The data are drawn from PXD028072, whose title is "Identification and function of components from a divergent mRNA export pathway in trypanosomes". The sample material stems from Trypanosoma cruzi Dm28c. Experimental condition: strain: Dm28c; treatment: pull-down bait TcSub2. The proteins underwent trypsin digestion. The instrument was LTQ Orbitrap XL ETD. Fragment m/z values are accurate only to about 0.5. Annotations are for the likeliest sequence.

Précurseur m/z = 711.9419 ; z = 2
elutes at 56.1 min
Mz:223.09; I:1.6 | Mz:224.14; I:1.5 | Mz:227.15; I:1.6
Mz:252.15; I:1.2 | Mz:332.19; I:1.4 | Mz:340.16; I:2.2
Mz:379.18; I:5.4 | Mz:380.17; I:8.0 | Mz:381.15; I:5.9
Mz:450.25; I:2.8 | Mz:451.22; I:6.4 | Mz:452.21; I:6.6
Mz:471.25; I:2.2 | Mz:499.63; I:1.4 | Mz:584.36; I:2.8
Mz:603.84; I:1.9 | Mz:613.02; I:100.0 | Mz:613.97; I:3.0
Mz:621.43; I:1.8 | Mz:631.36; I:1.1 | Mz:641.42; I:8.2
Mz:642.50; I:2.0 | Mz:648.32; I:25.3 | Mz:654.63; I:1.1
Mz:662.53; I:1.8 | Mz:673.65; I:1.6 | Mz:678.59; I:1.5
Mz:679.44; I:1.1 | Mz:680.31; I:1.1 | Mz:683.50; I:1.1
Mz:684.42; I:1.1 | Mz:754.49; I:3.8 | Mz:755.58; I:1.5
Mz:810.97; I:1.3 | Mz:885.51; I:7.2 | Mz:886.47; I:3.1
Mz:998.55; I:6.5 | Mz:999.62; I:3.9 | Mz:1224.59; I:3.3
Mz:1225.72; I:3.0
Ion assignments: y3 332.19, y6 641.42, y7 754.49, y8 885.51, y9 998.55, y11 1224.59, y11²⁺ 613.02, y6 M+1 642.50, y7 M+1 755.58, y8 M+1 886.47, y9 M+1 999.62, y11 M+1 1225.72
Rank 1: VVPEIMIPLVGKK
Confidence: confident, 99%
Monoisotopic mass: 1421.8680 Da | Bond coverage: 6 of 12 | Protein: pyruvate, phosphate dikinase (TCDM_00696, V5BBD4) | Protein's organism: Trypanosoma cruzi